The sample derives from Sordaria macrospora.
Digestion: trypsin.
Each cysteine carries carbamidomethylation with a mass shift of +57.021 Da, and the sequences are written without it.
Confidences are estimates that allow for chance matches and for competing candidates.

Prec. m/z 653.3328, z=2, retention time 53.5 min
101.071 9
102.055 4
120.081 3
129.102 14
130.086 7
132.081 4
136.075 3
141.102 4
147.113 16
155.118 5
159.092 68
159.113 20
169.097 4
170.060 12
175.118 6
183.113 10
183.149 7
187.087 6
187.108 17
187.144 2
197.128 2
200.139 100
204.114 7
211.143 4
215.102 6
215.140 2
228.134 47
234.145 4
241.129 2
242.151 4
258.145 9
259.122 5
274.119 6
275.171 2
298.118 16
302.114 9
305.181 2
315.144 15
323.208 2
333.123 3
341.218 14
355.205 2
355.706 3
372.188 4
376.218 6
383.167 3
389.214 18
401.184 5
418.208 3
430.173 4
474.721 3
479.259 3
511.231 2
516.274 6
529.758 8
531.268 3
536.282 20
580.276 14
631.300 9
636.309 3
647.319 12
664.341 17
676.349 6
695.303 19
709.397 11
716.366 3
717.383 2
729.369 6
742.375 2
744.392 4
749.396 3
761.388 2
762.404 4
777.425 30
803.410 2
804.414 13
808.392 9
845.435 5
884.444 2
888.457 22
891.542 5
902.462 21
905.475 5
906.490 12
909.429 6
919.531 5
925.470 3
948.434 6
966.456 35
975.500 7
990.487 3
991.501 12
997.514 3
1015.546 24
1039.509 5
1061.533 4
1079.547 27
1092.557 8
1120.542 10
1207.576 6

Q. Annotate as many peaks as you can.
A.
101.071 → Q immonium
120.081 → F immonium
129.102 → y(1)-H2O
130.086 → y(1)-NH3
147.113 → y(1)
159.092 → W immonium
187.108 → a(2)
215.102 → b(2)
258.145 → y(2)-NH3
275.171 → y(2)
372.188 → y(3)-NH3
383.167 → b(3)-H2O
389.214 → y(3)
401.184 → b(3)
430.173 → internal DWQ
511.231 → b(4)-H2O
536.282 → y(4)
647.319 → y(5)-NH3
664.341 → y(5)
777.425 → y(6)
888.457 → y(7)-NH3
905.475 → y(7)

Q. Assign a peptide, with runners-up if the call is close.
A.
1. VDWQLQFNQK (confidence 99%)

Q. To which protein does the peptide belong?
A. Telomeric single stranded DNA binding POT1/Cdc13 domain-containing protein (SMACR_02602, A0A8S9A5N0), residues 119 to 128.

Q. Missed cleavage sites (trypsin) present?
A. None were missed.

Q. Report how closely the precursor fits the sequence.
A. Taking 653.3329 as the calculated m/z, the error equals -0.2 ppm.

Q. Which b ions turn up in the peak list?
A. b2 and b3.